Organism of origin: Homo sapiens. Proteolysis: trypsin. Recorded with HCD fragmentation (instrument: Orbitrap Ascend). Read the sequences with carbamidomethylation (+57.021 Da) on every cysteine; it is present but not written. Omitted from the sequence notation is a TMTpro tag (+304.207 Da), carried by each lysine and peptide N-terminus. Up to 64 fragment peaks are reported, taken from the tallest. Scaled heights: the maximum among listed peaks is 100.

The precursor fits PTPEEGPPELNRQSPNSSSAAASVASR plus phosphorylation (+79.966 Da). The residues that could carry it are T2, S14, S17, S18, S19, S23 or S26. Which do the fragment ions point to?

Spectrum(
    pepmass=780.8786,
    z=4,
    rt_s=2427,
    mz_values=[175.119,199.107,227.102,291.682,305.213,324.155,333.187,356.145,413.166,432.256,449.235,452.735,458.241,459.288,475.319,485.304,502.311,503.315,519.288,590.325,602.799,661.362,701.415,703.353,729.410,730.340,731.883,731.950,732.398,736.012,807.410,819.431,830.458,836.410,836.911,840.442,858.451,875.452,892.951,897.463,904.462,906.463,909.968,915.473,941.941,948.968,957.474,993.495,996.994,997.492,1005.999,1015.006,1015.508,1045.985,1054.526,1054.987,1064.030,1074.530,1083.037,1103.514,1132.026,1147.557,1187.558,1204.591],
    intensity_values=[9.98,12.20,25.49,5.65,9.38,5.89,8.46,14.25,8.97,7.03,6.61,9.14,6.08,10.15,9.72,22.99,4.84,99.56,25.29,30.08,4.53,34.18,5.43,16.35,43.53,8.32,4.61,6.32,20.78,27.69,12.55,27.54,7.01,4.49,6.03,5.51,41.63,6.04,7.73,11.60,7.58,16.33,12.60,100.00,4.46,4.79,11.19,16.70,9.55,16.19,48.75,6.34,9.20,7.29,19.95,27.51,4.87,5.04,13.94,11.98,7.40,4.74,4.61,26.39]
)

It is on S14, making the peptide PTPEEGPPELNRQS(+79.97)PNSSSAAASVASR. The modification must be on S14, not on S17, to fit y13²⁺ at 602.799, y11 at 993.495 and y13 at 1204.591. Ion evidence (y10 at 906.463, y11 at 993.495 and y13 at 1204.591) fits S14, not S18. y9 at 819.431, y11 at 993.495 and y13 at 1204.591 can be explained by S14 but not by S19.

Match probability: 0.99
Annotation:
y1: 175.119
internal TP: 199.107
internal PE: 227.102
tag ion: 305.213
internal PPE: 324.155
y3: 333.187
internal PEE: 356.145
internal PEEG: 413.166
y4: 432.256
a2: 475.319
b2-H2O: 485.304
b2: 503.315
y5: 519.288
y6: 590.325
y13²⁺: 602.799
y7: 661.362
a4: 701.415
b4: 729.410
y8: 732.398
y21³⁺: 736.012
y9: 819.431
a5: 830.458
y17-H3PO4²⁺: 836.410
y17-H3PO4²⁺ 13C: 836.911
b5-H2O: 840.442
b5: 858.451
b13²⁺: 875.452
y18-H3PO4²⁺: 892.951
b6-H2O: 897.463
y10: 906.463
b14-H3PO4²⁺: 909.968
b6: 915.473
y18²⁺: 941.941
y19-H3PO4²⁺: 957.474
y11: 993.495
y20-H3PO4²⁺: 1005.999
b16-H3PO4²⁺: 1015.508
y20-H2O²⁺: 1045.985
y21-H3PO4²⁺: 1054.526
y20²⁺: 1054.987
y22-H3PO4²⁺: 1083.037
y21²⁺: 1103.514
y22²⁺: 1132.026
y23-H3PO4²⁺: 1147.557
y13-NH3: 1187.558
y13: 1204.591